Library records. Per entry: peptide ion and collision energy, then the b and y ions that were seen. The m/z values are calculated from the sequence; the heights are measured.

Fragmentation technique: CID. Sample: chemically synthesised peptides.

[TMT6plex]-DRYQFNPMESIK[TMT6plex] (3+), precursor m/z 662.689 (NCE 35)
mass=332.684;height=3 "b3^2+"
mass=345.197;height=8 "b1"
mass=376.276;height=50 "y1"
mass=396.714;height=6 "b4^2+"
mass=418.741;height=1 "y5^2+"
mass=467.267;height=10 "y6^2+"
mass=470.248;height=7 "b5^2+"
mass=489.360;height=33 "y2"
mass=501.298;height=17 "b2"
mass=527.269;height=69 "b6^2+"
mass=575.796;height=38 "b7^2+"
mass=576.392;height=88 "y3"
mass=597.823;height=6 "y8^2+"
mass=641.316;height=100 "b8^2+"
mass=705.434;height=88 "y4"
mass=743.384;height=3 "y10^2+"
mass=749.353;height=42 "b10^2+"
mass=792.420;height=7 "b4"
mass=805.895;height=14 "b11^2+"
mass=821.435;height=19 "y11^2+"
mass=836.475;height=14 "y5"
mass=933.528;height=35 "y6"
mass=939.489;height=7 "b5"
mass=1047.571;height=4 "y7"
mass=1053.531;height=22 "b6"
mass=1281.625;height=1 "b8"

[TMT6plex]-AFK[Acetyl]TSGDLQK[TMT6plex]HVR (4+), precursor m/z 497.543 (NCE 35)
mass=175.119;height=3 "y1"
mass=274.187;height=3 "y2"
mass=299.526;height=1 "y5^3+"
mass=301.207;height=2 "b1"
mass=309.694;height=29 "b3^2+"
mass=337.220;height=27 "y6^3+"
mass=360.218;height=24 "b4^2+"
mass=375.563;height=3 "y7^3+"
mass=384.756;height=7 "y4^2+"
mass=394.570;height=29 "y8^3+"
mass=403.734;height=5 "b5^2+"
mass=411.246;height=3 "y3"
mass=423.581;height=42 "y9^3+"
mass=432.245;height=5 "b6^2+"
mass=448.276;height=14 "b2"
mass=457.263;height=23 "y10^3+"
mass=505.327;height=11 "y6^2+"
mass=513.965;height=4 "y11^3+"
mass=526.308;height=2 "b10^3+"
mass=546.300;height=2 "b8^2+"
mass=562.841;height=15 "y7^2+"
mass=571.994;height=8 "b11^3+"
mass=591.351;height=55 "y8^2+"
mass=605.017;height=13 "b12^3+"
mass=610.330;height=4 "b9^2+"
mass=618.381;height=19 "b3"
mass=634.867;height=65 "y9^2+"
mass=685.391;height=100 "y10^2+"
mass=719.429;height=8 "b4"
mass=788.959;height=1 "b10^2+"
mass=978.509;height=3 "b7"

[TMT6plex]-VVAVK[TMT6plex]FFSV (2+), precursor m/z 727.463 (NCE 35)
mass=329.239;height=26 "b1"
mass=428.307;height=17 "b2"
mass=428.760;height=4 "y5^2+"
mass=478.294;height=32 "y6^2+"
mass=499.255;height=20 "y4"
mass=513.813;height=2 "y7^2+"
mass=551.873;height=48 "b6^2+"
mass=563.347;height=1 "y8^2+"
mass=598.413;height=15 "b4"
mass=625.407;height=100 "b7^2+"
mass=668.923;height=52 "b8^2+"
mass=856.513;height=19 "y5"
mass=955.581;height=19 "y6"
mass=1026.619;height=30 "y7"
mass=1125.687;height=40 "y8"

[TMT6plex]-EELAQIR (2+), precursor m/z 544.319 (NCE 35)
mass=175.119;height=19 "y1"
mass=288.203;height=5 "y2"
mass=359.213;height=22 "b1"
mass=416.262;height=4 "y3"
mass=487.299;height=13 "y4"
mass=488.255;height=46 "b2"
mass=600.383;height=48 "y5"
mass=601.339;height=52 "b3"
mass=672.377;height=46 "b4"
mass=729.425;height=32 "y6"
mass=800.435;height=100 "b5"
mass=913.519;height=41 "b6"

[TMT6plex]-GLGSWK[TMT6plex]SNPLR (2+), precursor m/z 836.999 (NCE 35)
mass=287.192;height=12 "b1"
mass=288.203;height=4 "y2"
mass=385.256;height=18 "y3"
mass=400.276;height=12 "b2"
mass=457.297;height=18 "b3"
mass=472.298;height=9 "y6^2+"
mass=499.299;height=9 "y4"
mass=544.329;height=19 "b4"
mass=565.338;height=11 "y7^2+"
mass=586.331;height=30 "y5"
mass=587.853;height=16 "b7^2+"
mass=608.854;height=10 "y8^2+"
mass=637.364;height=74 "y9^2+"
mass=644.874;height=76 "b8^2+"
mass=693.401;height=35 "b9^2+"
mass=730.409;height=36 "b5"
mass=749.943;height=100 "b10^2+"
mass=943.589;height=9 "y6"
mass=1087.666;height=19 "b6"
mass=1129.668;height=19 "y7"
mass=1174.698;height=9 "b7"
mass=1216.700;height=20 "y8"
mass=1273.721;height=50 "y9"
mass=1288.741;height=60 "b8"
mass=1385.794;height=4 "b9"
mass=1386.806;height=16 "y10"
mass=1498.878;height=60 "b10"

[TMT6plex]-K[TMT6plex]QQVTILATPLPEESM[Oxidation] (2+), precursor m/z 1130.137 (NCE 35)
mass=587.428;height=3 "b1"
mass=608.223;height=72 "y5"
mass=670.937;height=16 "b8^2+"
mass=715.487;height=2 "b2"
mass=721.307;height=21 "y6"
mass=818.360;height=53 "y7"
mass=826.529;height=24 "b11^2+"
mass=843.545;height=5 "b3"
mass=919.408;height=32 "y8"
mass=939.577;height=9 "b13^2+"
mass=942.614;height=16 "b4"
mass=990.445;height=8 "y9"
mass=1004.098;height=20 "b14^2+"
mass=1043.661;height=14 "b5"
mass=1047.614;height=12 "b15^2+"
mass=1103.529;height=9 "y10"
mass=1156.745;height=35 "b6"
mass=1216.613;height=1 "y11"
mass=1269.829;height=42 "b7"
mass=1340.867;height=59 "b8"
mass=1441.914;height=100 "b9"
mass=1652.051;height=49 "b11"

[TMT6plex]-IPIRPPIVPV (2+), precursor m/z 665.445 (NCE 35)
mass=215.139;height=8 "y2"
mass=314.207;height=1 "y3"
mass=343.254;height=40 "b1"
mass=508.845;height=7 "b7^2+"
mass=553.391;height=1 "b3"
mass=558.379;height=33 "b8^2+"
mass=606.905;height=7 "b9^2+"
mass=621.397;height=7 "y6"
mass=709.492;height=5 "b4"
mass=987.635;height=100 "y9"
mass=1016.682;height=3 "b7"
mass=1115.750;height=22 "b8"

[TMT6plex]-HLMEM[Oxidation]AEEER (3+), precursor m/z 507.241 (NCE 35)
mass=175.119;height=4 "y1"
mass=240.660;height=6 "b2^2+"
mass=304.162;height=22 "y2"
mass=306.180;height=10 "b3^2+"
mass=317.146;height=1 "y5^2+"
mass=367.229;height=19 "b1"
mass=370.702;height=45 "b4^2+"
mass=390.663;height=10 "y6^2+"
mass=433.204;height=21 "y3"
mass=444.219;height=100 "b5^2+"
mass=455.185;height=7 "y7^2+"
mass=479.738;height=25 "b6^2+"
mass=480.313;height=71 "b2"
mass=520.705;height=6 "y8^2+"
mass=544.259;height=25 "b7^2+"
mass=562.247;height=36 "y4"
mass=577.247;height=7 "y9^2+"
mass=608.781;height=14 "b8^2+"
mass=611.354;height=34 "b3"
mass=633.284;height=54 "y5"
mass=673.302;height=6 "b9^2+"
mass=740.396;height=16 "b4"
mass=780.319;height=18 "y6"
mass=887.432;height=2 "b5"
mass=909.362;height=13 "y7"
mass=1040.402;height=1 "y8"

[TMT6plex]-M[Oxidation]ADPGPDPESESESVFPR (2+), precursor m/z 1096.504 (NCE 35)
mass=377.206;height=1 "b1"
mass=448.243;height=1 "b2"
mass=563.270;height=40 "b3"
mass=605.341;height=5 "y5"
mass=717.344;height=1 "b5"
mass=815.373;height=2 "y15^2+"
mass=821.415;height=6 "y7"
mass=929.424;height=35 "b7"
mass=950.458;height=2 "y8"
mass=1037.490;height=7 "y9"
mass=1155.519;height=2 "b9"
mass=1263.585;height=100 "y11"
mass=1371.594;height=1 "b11"
mass=1475.665;height=2 "y13"
mass=1532.686;height=1 "y14"
mass=1587.668;height=1 "b13"
mass=1629.739;height=95 "y15"
mass=1744.766;height=1 "y16"

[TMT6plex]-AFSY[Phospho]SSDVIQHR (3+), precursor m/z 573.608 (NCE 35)
mass=175.119;height=9 "y1"
mass=277.164;height=13 "y4^2+"
mass=301.207;height=4 "b1"
mass=312.178;height=31 "y2"
mass=326.698;height=31 "y5^2+"
mass=384.212;height=12 "y6^2+"
mass=427.728;height=19 "y7^2+"
mass=440.236;height=68 "y3"
mass=448.276;height=19 "b2"
mass=471.244;height=12 "y8^2+"
mass=535.308;height=33 "b3"
mass=553.320;height=100 "y4"
mass=592.758;height=2 "y9^2+"
mass=636.274;height=2 "y10^2+"
mass=652.389;height=28 "y5"
mass=709.809;height=6 "y11^2+"
mass=767.416;height=15 "y6"
mass=772.853;height=11 "b11^2+"
mass=778.337;height=27 "b4"
mass=854.448;height=7 "y7"
mass=865.369;height=17 "b5"
mass=941.480;height=7 "y8"
mass=952.401;height=6 "b6"
mass=1067.428;height=52 "b7"
mass=1166.497;height=19 "b8"
mass=1279.581;height=3 "b9"
mass=1407.640;height=3 "b10"

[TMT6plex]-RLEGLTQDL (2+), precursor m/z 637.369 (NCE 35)
mass=386.271;height=2 "b1"
mass=399.755;height=1 "b5^2+"
mass=450.279;height=3 "b6^2+"
mass=499.355;height=1 "b2"
mass=514.309;height=10 "b7^2+"
mass=571.822;height=100 "b8^2+"
mass=798.503;height=3 "b5"
mass=899.551;height=2 "b6"
mass=1027.610;height=1 "b7"

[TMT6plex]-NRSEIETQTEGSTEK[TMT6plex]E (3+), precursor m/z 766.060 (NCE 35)
mass=250.661;height=1 "b2^2+"
mass=344.213;height=9 "b1"
mass=358.698;height=13 "b4^2+"
mass=368.208;height=2 "y4^2+"
mass=415.240;height=4 "b5^2+"
mass=440.235;height=2 "y6^2+"
mass=479.761;height=41 "b6^2+"
mass=500.314;height=2 "b2"
mass=504.756;height=1 "y7^2+"
mass=505.318;height=33 "y2"
mass=530.285;height=10 "b7^2+"
mass=555.280;height=2 "y8^2+"
mass=587.346;height=3 "b3"
mass=594.315;height=56 "b8^2+"
mass=619.309;height=2 "y9^2+"
mass=634.361;height=24 "y3"
mass=644.838;height=38 "b9^2+"
mass=669.833;height=4 "y10^2+"
mass=709.360;height=100 "b10^2+"
mass=716.389;height=12 "b4"
mass=734.354;height=84 "y11^2+"
mass=735.409;height=41 "y4"
mass=737.870;height=39 "b11^2+"
mass=781.386;height=16 "b12^2+"
mass=790.896;height=1 "y12^2+"
mass=822.441;height=35 "y5"
mass=829.473;height=7 "b5"
mass=831.910;height=14 "b13^2+"
mass=879.462;height=100 "y6"
mass=896.432;height=24 "b14^2+"
mass=958.516;height=14 "b6"
mass=976.984;height=4 "y15^2+"
mass=1008.505;height=27 "y7"
mass=1059.563;height=8 "b7"
mass=1075.061;height=1 "b15^2+"
mass=1109.552;height=30 "y8"
mass=1187.622;height=8 "b8"
mass=1237.611;height=1 "y9"
mass=1288.669;height=3 "b9"
mass=1338.659;height=6 "y10"
mass=1417.712;height=3 "b10"
mass=1467.701;height=2 "y11"
mass=1474.734;height=1 "b11"
mass=1580.785;height=3 "y12"
mass=1796.860;height=1 "y14"

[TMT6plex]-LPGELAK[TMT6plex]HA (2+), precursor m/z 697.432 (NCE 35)
mass=227.114;height=2 "y2"
mass=343.254;height=41 "b1"
mass=440.307;height=1 "b2"
mass=526.309;height=22 "y8^2+"
mass=584.372;height=31 "y3"
mass=626.371;height=8 "b4"
mass=652.908;height=37 "b8^2+"
mass=655.409;height=7 "y4"
mass=739.455;height=4 "b5"
mass=768.493;height=9 "y5"
mass=810.492;height=4 "b6"
mass=897.536;height=2 "y6"
mass=954.557;height=3 "y7"
mass=1051.610;height=100 "y8"
mass=1167.750;height=3 "b7"